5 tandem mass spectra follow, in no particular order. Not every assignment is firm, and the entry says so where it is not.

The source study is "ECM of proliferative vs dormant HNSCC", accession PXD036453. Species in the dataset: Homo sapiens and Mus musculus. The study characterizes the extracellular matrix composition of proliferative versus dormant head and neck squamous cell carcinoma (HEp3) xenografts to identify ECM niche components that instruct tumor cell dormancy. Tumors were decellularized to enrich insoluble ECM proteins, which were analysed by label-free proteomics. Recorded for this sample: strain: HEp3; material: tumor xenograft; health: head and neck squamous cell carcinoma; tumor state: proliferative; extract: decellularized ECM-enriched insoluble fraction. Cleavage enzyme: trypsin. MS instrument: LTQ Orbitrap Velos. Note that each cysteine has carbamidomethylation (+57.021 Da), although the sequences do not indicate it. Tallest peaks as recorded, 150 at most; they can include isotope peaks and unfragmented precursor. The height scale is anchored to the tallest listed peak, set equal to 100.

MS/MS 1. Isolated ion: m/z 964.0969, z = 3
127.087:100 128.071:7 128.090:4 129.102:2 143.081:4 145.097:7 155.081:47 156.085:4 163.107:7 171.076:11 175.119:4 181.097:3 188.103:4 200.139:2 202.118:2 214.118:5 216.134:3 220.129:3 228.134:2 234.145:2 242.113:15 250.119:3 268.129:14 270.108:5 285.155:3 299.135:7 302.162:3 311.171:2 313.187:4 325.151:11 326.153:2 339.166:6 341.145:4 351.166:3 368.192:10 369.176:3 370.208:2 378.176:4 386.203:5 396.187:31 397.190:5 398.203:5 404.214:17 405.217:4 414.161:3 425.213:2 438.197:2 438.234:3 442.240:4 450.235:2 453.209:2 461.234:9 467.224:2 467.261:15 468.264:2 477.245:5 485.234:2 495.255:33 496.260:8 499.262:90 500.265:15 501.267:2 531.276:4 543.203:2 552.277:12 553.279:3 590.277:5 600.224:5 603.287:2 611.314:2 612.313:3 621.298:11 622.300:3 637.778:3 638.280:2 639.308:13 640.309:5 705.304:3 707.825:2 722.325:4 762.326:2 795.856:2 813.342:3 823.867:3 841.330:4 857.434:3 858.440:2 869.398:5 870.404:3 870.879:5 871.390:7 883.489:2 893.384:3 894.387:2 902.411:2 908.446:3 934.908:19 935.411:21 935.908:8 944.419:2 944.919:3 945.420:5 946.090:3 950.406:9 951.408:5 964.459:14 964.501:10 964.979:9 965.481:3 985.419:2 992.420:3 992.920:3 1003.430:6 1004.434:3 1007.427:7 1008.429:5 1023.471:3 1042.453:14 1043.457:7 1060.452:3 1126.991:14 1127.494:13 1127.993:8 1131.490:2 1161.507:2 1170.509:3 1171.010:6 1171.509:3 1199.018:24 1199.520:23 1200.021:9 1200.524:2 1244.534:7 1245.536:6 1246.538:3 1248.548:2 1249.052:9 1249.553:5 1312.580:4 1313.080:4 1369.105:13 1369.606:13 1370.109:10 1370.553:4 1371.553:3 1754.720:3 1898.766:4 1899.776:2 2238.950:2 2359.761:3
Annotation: 175.119 y1 | 442.240 y4 | 499.262 y5 | 351.166 y7++ | 871.390 y9 | 1042.453 y11 | 870.879 y18++ | 934.908 y20++ | 155.081 b2 | 268.129 b3 | 325.151 b4 | 396.187 b5 | 495.255 b6 | 552.277 b7 | 639.308 b8 | 908.446 b11 | 425.213 y4-NH3 | 299.135 y6-NH3++ | 1161.507 y25-NH3++ | 250.119 b3-H2O | 378.176 b5-H2O | 477.245 b6-H2O | 621.298 b8-H2O | 944.919 b22-NH3++ | 127.087 a2 | 368.192 a5 | 467.261 a6 | 611.314 a8 | 143.081 internal-P[+15.9949]G-CO | 171.076 internal-P[+15.9949]G | 214.118 internal-VN | 228.134 internal-GAV | 242.113 internal-P[+15.9949]GA | 270.108 internal-DGP | 285.155 internal-GAVG | 339.166 internal-PP[+15.9949]GA | 398.203 internal-P[+15.9949]GAVG | 438.234 internal-PP[+15.9949]GAV | 485.234 internal-P[+15.9949]GAVGS | 128.090 a2 isotope | 156.085 b2 isotope | 326.153 b4 isotope | 397.190 b5 isotope | 468.264 a6 isotope | 496.260 b6 isotope | 500.265 y5 isotope | 501.267 y5 2nd isotope | 553.279 b7 isotope | 622.300 b8-H2O isotope | 640.309 b8 isotope | 935.411 y20++ isotope | 935.908 y20++ 2nd isotope | 945.420 b22-NH3++ isotope | 1043.457 y11 isotope
Matches:
* GPP[+15.9949]GAVGSP[+15.9949]GVNGAP[+15.9949]GEAGRDGNP[+15.9949]GSDGPP[+15.9949]GR - doubtful

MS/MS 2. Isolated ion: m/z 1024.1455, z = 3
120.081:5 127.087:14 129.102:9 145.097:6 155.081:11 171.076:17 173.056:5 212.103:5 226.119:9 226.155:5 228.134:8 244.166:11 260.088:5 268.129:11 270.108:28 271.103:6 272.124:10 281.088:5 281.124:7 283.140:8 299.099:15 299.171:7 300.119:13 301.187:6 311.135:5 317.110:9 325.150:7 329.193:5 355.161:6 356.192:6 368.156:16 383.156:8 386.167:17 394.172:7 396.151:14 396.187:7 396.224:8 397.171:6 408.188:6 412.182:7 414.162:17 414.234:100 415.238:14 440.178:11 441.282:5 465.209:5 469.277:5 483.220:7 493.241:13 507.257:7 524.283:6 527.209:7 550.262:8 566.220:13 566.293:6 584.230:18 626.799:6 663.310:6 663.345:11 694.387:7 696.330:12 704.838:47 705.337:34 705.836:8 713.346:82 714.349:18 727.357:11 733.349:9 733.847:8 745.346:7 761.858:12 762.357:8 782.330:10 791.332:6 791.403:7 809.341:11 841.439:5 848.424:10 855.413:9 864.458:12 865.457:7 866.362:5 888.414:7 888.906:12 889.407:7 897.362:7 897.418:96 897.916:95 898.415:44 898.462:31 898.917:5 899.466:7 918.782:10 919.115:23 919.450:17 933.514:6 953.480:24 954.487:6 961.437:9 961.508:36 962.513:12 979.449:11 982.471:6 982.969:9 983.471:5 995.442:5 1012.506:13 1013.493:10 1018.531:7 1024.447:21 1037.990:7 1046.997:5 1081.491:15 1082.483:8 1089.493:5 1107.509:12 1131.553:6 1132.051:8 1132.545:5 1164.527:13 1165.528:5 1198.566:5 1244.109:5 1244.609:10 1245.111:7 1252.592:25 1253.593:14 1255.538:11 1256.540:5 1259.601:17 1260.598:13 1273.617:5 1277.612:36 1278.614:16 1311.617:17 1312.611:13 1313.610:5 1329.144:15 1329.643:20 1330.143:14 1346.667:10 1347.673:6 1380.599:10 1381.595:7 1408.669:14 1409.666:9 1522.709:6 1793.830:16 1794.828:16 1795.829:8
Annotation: 244.166 y2 | 301.187 y3 | 414.234 y4 | 713.346 y7 | 841.439 y8 | 898.462 y9 | 1012.506 y10 | 1198.566 y12 | 1311.617 y13 | 1408.669 y14 | 704.838 y14++ | 733.349 y15++ | 1522.709 y16 | 761.858 y16++ | 1793.830 y19 | 897.418 y19++ | 982.471 y21++ | 1131.553 y24++ | 1244.109 y26++ | 1329.144 y28++ | 173.056 b2 | 260.088 b3 | 317.110 b4 | 414.162 b5 | 527.209 b6 | 584.230 b7 | 809.341 b9 | 866.362 b10 | 979.449 b11 | 1107.509 b12 | 1164.527 b13 | 1277.612 b14 | 129.102 y1-H2O | 226.155 y2-H2O | 396.224 y4-H2O | 888.414 y19-H2O++ | 888.906 y19-NH3++ | 1037.990 y22-NH3++ | 299.099 b4-H2O | 396.151 b5-H2O | 566.220 b7-H2O | 791.332 b9-H2O | 961.437 b11-H2O | 1089.493 b12-H2O | 1259.601 b14-H2O | 386.167 a5 | 127.087 internal-GP-CO | 155.081 internal-GP | 171.076 internal-P[+15.9949]G | 212.103 internal-GGP | 226.119 internal-PQ | 268.129 internal-GPP[+15.9949] | 272.124 internal-P[+15.9949]GT | 283.140 internal-GPQ | 299.171 internal-QGL | 300.119 internal-P[+15.9949]GE | 325.150 internal-GPP[+15.9949]G | 355.161 internal-SGPP[+15.9949] | 356.192 internal-GLQG | 396.187 internal-P[+15.9949]GPQ | 397.171 internal-PP[+15.9949]GE | 483.220 internal-P[+15.9949]GTGGP | 493.241 internal-PP[+15.9949]GPQ | 524.283 internal-PQGLQ | 550.262 internal-PP[+15.9949]GPQG | 566.293 internal-P[+15.9949]GPQGL | 415.238 y4 isotope | 705.337 y14++ isotope | 705.836 y14++ 2nd isotope | 714.349 y7 isotope | 733.847 y15++ isotope | 762.357 y16++ isotope | 889.407 y19-NH3++ isotope | 897.916 y19++ isotope | 898.415 y19++ 2nd isotope | 898.917 y19++ 3rd isotope | 899.466 y9 isotope | 982.969 y21++ isotope | 983.471 y21++ 2nd isotope | 1132.051 y24++ isotope | 1132.545 y24++ 2nd isotope | 1165.528 b13 isotope | 1244.609 y26++ isotope | 1245.111 y26++ 2nd isotope | 1260.598 b14-H2O isotope | 1278.614 b14 isotope | 1312.611 y13 isotope | 1313.610 y13 2nd isotope | 1329.643 y28++ isotope | 1330.143 y28++ 2nd isotope | 1409.666 y14 isotope | 1794.828 y19 isotope | 1795.829 y19 2nd isotope
Matches:
* GDSGPP[+15.9949]GPQGLQGIP[+15.9949]GTGGPP[+15.9949]GENGKP[+15.9949]GEP[+15.9949]GPK - leaning

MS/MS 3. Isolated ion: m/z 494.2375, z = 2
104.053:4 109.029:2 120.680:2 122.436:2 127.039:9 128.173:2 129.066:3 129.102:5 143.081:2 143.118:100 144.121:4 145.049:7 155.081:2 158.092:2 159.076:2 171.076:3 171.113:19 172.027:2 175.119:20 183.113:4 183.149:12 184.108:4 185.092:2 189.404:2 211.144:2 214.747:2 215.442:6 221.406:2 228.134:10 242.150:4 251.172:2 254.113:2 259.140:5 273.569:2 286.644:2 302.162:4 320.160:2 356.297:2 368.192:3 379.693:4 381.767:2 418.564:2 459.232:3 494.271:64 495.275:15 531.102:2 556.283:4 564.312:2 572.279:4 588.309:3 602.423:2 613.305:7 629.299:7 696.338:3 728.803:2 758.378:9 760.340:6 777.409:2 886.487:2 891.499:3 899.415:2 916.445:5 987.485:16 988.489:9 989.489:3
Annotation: 175.119 y1 | 459.232 y4 | 572.279 y5 | 286.644 y5++ | 629.299 y6 | 760.340 y7 | 129.066 b2 | 228.134 b3 | 158.092 y1-NH3 | 104.053 imm. M
Matches:
* AGVMGP[+15.9949]P[+15.9949]GNR - tentative
* AGVM[+15.9949]GPP[+15.9949]GNR - doubtful
Localization is not certain.

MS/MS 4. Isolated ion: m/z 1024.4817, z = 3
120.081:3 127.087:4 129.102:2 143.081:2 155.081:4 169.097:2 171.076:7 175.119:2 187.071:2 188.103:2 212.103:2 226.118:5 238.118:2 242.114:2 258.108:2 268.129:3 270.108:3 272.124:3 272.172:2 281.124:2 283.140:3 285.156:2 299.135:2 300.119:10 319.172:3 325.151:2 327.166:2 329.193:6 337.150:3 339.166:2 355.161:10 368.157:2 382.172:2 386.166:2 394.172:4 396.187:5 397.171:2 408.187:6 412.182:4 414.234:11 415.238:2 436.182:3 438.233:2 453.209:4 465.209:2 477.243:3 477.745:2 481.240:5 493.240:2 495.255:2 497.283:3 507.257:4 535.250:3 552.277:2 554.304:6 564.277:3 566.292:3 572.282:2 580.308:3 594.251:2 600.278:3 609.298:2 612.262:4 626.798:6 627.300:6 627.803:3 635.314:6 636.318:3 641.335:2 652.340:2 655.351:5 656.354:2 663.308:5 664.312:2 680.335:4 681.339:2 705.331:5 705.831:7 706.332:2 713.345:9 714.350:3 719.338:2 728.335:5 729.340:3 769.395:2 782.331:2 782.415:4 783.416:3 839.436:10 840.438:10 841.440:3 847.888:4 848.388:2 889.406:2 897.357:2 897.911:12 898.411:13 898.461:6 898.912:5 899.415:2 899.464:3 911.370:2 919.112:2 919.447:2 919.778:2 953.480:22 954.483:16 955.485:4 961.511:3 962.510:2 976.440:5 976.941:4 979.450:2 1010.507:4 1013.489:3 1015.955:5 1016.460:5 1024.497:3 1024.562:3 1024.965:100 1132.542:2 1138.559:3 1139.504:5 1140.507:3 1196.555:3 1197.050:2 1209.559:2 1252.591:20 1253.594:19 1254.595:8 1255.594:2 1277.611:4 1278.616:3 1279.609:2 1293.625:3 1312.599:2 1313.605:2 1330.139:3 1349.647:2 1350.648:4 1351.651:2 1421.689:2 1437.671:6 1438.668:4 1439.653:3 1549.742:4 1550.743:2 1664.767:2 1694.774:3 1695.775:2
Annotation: -
Matches: unidentified

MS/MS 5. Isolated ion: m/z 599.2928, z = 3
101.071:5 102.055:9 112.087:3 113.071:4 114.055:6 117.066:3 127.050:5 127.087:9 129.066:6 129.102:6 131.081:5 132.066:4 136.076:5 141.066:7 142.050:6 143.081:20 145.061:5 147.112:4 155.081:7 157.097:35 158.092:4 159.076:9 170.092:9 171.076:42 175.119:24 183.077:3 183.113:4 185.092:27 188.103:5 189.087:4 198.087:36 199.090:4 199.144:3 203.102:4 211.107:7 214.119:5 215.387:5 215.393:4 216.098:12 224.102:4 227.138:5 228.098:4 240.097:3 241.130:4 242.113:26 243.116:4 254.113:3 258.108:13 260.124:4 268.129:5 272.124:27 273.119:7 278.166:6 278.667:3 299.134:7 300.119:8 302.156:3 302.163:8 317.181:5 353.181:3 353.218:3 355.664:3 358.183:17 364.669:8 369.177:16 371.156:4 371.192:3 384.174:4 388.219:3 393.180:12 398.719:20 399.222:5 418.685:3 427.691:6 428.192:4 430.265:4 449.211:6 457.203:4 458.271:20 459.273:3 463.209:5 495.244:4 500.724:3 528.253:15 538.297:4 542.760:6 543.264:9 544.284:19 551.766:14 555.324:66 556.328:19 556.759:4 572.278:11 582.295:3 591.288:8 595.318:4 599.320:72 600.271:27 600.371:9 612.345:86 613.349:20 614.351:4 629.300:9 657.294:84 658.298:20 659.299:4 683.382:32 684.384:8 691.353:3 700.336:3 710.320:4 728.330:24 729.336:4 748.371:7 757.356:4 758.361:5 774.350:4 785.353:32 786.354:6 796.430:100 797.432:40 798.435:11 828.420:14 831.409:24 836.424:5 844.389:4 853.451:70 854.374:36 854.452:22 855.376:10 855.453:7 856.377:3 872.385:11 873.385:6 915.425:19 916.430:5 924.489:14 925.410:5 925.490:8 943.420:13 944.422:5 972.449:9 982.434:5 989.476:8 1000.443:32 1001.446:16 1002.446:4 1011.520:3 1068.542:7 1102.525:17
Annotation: 203.102 y2 | 260.124 y3 | 1011.520 y11 | 1068.542 y12 | 159.076 b2 | 185.092 y2-H2O | 242.113 y3-H2O | 141.066 b2-H2O | 131.081 a2 | 102.055 imm. E | 112.087 imm. R-NH3 | 243.116 y3-H2O isotope
Matches:
* GTPGESGAAGPSGPIGSRGPS - leaning